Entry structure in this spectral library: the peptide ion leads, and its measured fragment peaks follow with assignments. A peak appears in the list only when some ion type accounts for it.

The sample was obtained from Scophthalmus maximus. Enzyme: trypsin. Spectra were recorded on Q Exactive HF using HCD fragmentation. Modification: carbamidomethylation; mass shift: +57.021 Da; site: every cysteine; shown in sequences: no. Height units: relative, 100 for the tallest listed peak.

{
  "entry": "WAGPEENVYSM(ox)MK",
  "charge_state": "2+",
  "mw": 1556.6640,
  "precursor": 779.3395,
  "peaks": [[127.09,24,"internal GP-CO"],[129.10,48,"y1-H2O"],[130.09,17,"y1-NH3"],[136.08,66,"immonium Y"],[147.11,44,"y1"],[155.08,16,"internal GP"],[159.09,92,"immonium W"],[227.10,19,"internal PE"],[230.13,63,"a2"],[258.12,37,"b2"],[278.15,14,"y2"],[315.14,28,"b3"],[512.22,47,"y4"],[611.28,16,"y5-CH4SO"],[622.27,60,"y10^2+"],[650.78,52,"y11^2+"],[675.28,88,"y5"],[770.35,26,"parent-H2O^2+"],[774.34,27,"y6"],[824.40,16,"y7-CH4SO"],[888.41,83,"y7"],[953.44,19,"y8-CH4SO"],[1017.44,46,"y8"],[1146.47,21,"y9"],[1179.53,18,"y10-CH4SO"],[1180.53,23,"y10-CH4SO isotope"],[1236.55,42,"y11-CH4SO"],[1243.53,35,"y10"],[1300.55,100,"y11"],[1371.60,32,"y12"]]
}
Conf.: probable
Alternative assignments: WAGPEENVYSMM(ox)K - unlikely

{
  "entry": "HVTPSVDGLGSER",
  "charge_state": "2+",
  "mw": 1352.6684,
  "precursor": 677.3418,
  "peaks": [[110.07,54,"immonium H"],[175.12,12,"y1"],[209.14,68,"a2"],[237.13,99,"b2"],[338.18,31,"b3"],[508.75,6,"y10^2+"],[559.28,6,"y11^2+"],[618.32,43,"y6"],[668.33,23,"parent-H2O^2+"],[733.34,16,"y7"],[919.45,5,"y9"],[1016.50,82,"y10"],[1099.54,8,"y11-H2O"],[1117.55,100,"y11"],[1216.62,17,"y12"]]
}
Conf.: confident